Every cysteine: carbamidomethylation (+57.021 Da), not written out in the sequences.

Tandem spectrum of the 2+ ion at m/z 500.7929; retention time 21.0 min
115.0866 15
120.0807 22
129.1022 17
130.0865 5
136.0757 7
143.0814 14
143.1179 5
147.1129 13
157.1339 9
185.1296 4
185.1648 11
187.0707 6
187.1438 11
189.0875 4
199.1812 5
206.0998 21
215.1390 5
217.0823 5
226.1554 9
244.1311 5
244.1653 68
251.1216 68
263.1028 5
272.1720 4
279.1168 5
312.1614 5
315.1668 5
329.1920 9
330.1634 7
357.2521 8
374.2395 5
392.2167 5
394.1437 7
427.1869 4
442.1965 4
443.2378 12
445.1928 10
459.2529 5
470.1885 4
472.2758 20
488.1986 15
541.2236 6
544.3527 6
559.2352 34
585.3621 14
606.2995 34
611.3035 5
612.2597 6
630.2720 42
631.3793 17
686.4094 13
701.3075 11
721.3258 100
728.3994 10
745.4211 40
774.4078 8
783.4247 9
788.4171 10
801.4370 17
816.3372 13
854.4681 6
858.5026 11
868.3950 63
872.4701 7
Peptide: AAINSGINLK 0.99
Calculated mass: 999.5713 Da; Share of listed intensity explained: 16%; Precursor neutral mass: 999.571 Da
Peak annotations: a2 = 115.0866, y1-H2O = 129.1022, y1-NH3 = 130.0865, b2 = 143.0814, y1 = 147.1129, y3 = 374.2395, y6 = 631.3793, y7-NH3 = 728.3994, y7 = 745.4211, b9 = 854.4681, y8 = 858.5026
Looks chimeric with: KDEDAAADTIDIPK, charge 3, m/z 501.25; its peaks: b2 = 244.1311, y2 = 244.1653, y3 = 357.2521, y4 = 472.2758, b4 = 488.1986, b5 = 559.2352, y5 = 585.3621, b6 = 630.2720, y6 = 686.4094, b7 = 701.3075, y7 = 801.4370, b8 = 816.3372, y8 = 872.4701

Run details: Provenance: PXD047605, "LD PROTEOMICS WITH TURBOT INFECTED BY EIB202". Sample organism: Scophthalmus maximus. Turbot were injected intraperitoneally with PBS, live Edwardsiella piscicida EIB202, or inactivated EIB202 to test how immune stimulation changes the liver lipid droplet proteome. Liver lipid droplets were isolated 48 hours after injection and analysed by label-free quantitative proteomics. The sample: material: liver lipid droplets; time: 48 hours post-injection; treatment: PBS injection (control). The peptides result from digestion with trypsin. Spectra were acquired by HCD fragmentation; the instrument was Q Exactive HF.